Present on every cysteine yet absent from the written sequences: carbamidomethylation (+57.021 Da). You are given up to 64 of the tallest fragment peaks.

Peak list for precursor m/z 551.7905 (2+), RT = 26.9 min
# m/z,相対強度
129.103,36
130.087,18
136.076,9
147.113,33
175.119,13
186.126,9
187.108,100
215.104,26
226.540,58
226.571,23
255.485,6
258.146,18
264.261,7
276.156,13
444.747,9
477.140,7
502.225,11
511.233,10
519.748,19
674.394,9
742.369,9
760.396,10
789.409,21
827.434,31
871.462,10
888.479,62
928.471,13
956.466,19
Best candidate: DVVDRLEEK
How sure: firm
Elemental formula: C46H79N13O18; Monoisotopic mass: 1101.5666 Da; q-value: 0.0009; Residues whose order the peaks leave open: D1-V2, R5-E7
Marked peaks: 129.103 [y1-H2O]; 130.087 [y1-NH3]; 147.113 [y1]; 187.108 [a2]; 215.104 [b2]; 258.146 [y2-H2O]; 276.156 [y2]; 444.747 [y7^2+]; 674.394 [y5]; 789.409 [y6]; 827.434 [b7]; 871.462 [y7-NH3]; 888.479 [y7]; 928.471 [a8]; 956.466 [b8]

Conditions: Sample from Fomitopsis pinicola. Digestion enzyme: trypsin. These spectra were measured on Orbitrap Exploris 480.